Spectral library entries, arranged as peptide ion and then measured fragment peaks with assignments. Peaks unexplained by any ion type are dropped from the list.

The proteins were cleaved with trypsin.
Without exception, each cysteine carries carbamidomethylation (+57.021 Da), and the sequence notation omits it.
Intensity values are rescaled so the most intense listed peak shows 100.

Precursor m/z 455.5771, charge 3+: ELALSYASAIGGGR
(346.18,100) (y4)
(459.27,34) (y5)
(136.08,26) (Imm-Y)
(617.34,22) (y7)
(215.14,16) (a2)
(530.30,15) (y6)
(157.13,14) (int. LA-CO)
(223.11,13) (int. SY-CO)
(688.37,12) (y8)
(329.16,11) (y4-NH3)
(175.12,11) (y1)
(289.16,9) (y3)
(185.13,7) (int. LA)
(158.09,7) (y1-NH3)
(314.17,7) (b3)
(496.28,7) (b5-H2O)
(201.12,6) (int. LS)
(409.24,6) (b4-H2O)
(251.10,6) (int. SY)
(173.13,6) (int. LS-CO)
(243.13,6) (b2)
(670.36,5) (y8-H2O)
(442.24,4) (y5-NH3)
(230.14,4) (y5 2+)
(296.16,4) (b3-H2O)
(215.11,4) (y2-NH3)
(159.08,4) (int. AS)
(131.08,4) (int. AS-CO)
(304.13,4) (int. SYA-H2O)
(272.14,4) (y3-NH3)
(272.16,4) (int. ALS)
(183.11,4) (int. LS-H2O)
(514.29,4) (b5)
(322.14,4) (int. SYA)
(225.12,2) (b2-H2O)
(232.14,2) (y2)
(102.06,2) (a1)
Confidence: 0.99

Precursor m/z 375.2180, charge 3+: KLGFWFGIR
(120.08,100) (Imm-F)
(345.22,73) (y3)
(159.09,44) (Imm-W)
(492.29,36) (y4)
(175.12,33) (y1)
(143.12,24) (int. LG-CO)
(177.10,12) (int. GF-CO)
(171.11,11) (int. LG)
(158.09,8) (y1-NH3)
(288.20,7) (y2)
(632.35,6) (b5)
(418.28,6) (a4)
(446.28,6) (b4)
(205.10,5) (int. GF)
(604.36,5) (a5)
(328.20,4) (y3-NH3)
(391.18,3) (int. GFW)
(318.18,3) (int. LGF)
(299.21,3) (b3)
(242.19,2) (b2)
(225.16,2) (b2-NH3)
(614.34,2) (b5-H2O)
(475.26,1) (b8 2+)
Confidence: 0.99